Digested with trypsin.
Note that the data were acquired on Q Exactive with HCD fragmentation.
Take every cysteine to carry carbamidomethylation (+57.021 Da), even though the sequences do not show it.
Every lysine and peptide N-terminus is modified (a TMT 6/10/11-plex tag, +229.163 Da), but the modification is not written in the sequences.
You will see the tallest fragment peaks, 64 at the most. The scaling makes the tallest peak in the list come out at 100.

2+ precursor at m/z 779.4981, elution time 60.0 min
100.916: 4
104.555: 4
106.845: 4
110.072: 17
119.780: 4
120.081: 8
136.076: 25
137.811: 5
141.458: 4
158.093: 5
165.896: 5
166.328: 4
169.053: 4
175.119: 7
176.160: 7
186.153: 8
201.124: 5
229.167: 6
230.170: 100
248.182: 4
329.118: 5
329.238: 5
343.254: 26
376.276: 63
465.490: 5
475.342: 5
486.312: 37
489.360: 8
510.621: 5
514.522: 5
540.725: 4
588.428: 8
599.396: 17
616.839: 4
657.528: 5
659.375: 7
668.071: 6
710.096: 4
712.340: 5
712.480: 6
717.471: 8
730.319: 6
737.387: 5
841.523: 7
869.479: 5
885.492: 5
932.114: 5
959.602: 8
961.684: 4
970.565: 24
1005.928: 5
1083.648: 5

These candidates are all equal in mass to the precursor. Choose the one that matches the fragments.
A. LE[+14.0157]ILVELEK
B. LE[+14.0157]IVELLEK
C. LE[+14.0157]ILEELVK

Best fit: C
Matches among the b and y ions: 6 for A, 5 for B and 12 for C.

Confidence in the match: fairly high, 90%
Marked peaks: 376.276 [y1], 475.342 [y2], 588.428 [y3], 717.471 [y4], 959.602 [y6], 343.254 [b1], 486.312 [b2], 599.396 [b3], 712.480 [b4], 841.523 [b5], 970.565 [b6], 1083.648 [b7], 230.170 [cleaved tag]